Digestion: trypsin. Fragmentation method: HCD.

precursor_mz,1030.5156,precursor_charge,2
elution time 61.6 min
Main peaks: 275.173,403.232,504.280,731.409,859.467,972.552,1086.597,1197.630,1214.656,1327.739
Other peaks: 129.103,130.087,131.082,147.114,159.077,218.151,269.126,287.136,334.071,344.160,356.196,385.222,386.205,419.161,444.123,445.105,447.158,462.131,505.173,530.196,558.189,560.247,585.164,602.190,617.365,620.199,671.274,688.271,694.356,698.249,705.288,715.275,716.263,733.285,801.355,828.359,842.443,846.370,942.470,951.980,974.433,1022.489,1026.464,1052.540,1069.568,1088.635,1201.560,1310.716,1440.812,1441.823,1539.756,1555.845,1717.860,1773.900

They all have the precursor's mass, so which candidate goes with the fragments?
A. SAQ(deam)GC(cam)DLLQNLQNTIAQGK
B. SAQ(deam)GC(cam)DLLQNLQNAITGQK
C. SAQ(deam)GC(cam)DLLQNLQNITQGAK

Best fit: C

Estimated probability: 99%
Peak labels:
y1-18 129.103
y1-17 130.087
a2 131.082
y1 147.114
b2 159.077
y2 218.151
TQG-18 internal 269.126
y3 275.173
TQG internal 287.136
LQN internal 356.196
y4-18 385.222
y4-17 386.205
y4 403.232
Q(deam)GC(cam)D internal 462.131
y5 504.280
b5 505.173
b6-18 602.190
y6 617.365
b6 620.199
a7 705.288
b7-18 715.275
b7-17 716.263
y7 731.409
b7 733.285
b8-18 828.359
y8-17 842.443
b8 846.370
y8 859.467
y17-18^2+ 942.470
y9 972.552
b9 974.433
y10-17 1069.568
y10 1086.597
y11-17 1197.630
b11 1201.560
y11 1214.656
y12-17 1310.716
y12 1327.739
y13 1440.812
y13 13C 1441.823
y14 1555.845